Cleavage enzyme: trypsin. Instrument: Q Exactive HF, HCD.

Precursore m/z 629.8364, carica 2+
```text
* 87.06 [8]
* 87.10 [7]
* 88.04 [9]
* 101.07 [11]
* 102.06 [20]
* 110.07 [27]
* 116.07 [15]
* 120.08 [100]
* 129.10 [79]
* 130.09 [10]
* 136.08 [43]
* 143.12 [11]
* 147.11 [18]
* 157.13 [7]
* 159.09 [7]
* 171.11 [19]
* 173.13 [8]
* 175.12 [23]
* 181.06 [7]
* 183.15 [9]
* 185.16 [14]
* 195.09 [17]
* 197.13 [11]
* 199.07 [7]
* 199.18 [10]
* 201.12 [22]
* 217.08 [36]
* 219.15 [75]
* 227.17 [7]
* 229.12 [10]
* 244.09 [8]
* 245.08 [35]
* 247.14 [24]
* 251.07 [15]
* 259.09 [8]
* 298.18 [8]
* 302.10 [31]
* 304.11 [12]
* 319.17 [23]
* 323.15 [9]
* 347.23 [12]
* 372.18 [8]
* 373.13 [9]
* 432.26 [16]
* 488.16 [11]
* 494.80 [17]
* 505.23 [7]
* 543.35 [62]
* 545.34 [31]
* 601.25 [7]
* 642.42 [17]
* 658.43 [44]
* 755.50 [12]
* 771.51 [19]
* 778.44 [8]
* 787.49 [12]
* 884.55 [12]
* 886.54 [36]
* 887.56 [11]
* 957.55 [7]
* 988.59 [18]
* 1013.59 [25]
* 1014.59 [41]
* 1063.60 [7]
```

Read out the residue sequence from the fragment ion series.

Precursor neutral mass is 1257.658 Da (m/z 629.8364, charge state 2+).

With water plus a proton (19.018) as the starting point, the y ladder from the C-terminus reads:
y1 175.12: +156.10 = R
y3 319.17: +144.05 = perhaps G + S (order unknown)
y4 432.26: +113.09 = L/I
y5 545.34: +113.08 = L/I
y6 658.43: +113.09 = L/I
y7 771.51: +113.08 = L/I
y8 886.54: +115.03 = D
y ion 1014.59: +128.05 = perhaps Q, or A + G (order unknown)
Final y -> MH+: 244.08 = perhaps D + E, or M(+15.99) + P (order unknown)

Starting from a proton (1.007), the b series reads from the N-terminus:
b2 245.08: +244.07 = perhaps D + E, or M(+15.99) + P (order unknown)
b3 302.10: +57.02 = G
b4 373.13: +71.03 = A
b5 488.16: +115.03 = D
b6 601.25: +113.09 = L/I

These steps get as far as <gap 244.07>GADLLLL<gap 144.05>R, leaving the gaps open. Any L could be I.

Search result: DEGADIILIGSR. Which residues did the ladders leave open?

- DE: calculated 244.070, observed 244.07
- GS: calculated 144.053, observed 144.05
The whole peptide comes to 1257.656 Da, against 1257.658 measured.

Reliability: 99%
Fragment assignments:
  88.04 a1
  102.06 imm E
  175.12 y1
  217.08 a2
  244.09 internal-GAD
  245.08 b2
  302.10 b3
  319.17 y3
  373.13 b4
  432.26 y4
  488.16 b5
  545.34 y5
  601.25 b6
  658.43 y6
  771.51 y7
  886.54 y8
  1014.59 y10
Further peaks fit a co-eluting peptide: FVEEIVPVTVK (2+, m/z 630.37): y1 147.11, b2 247.14, y3 347.23, b4 505.23, y5 543.35, y6 642.42, y7 755.50, y8 884.55, y9 1013.59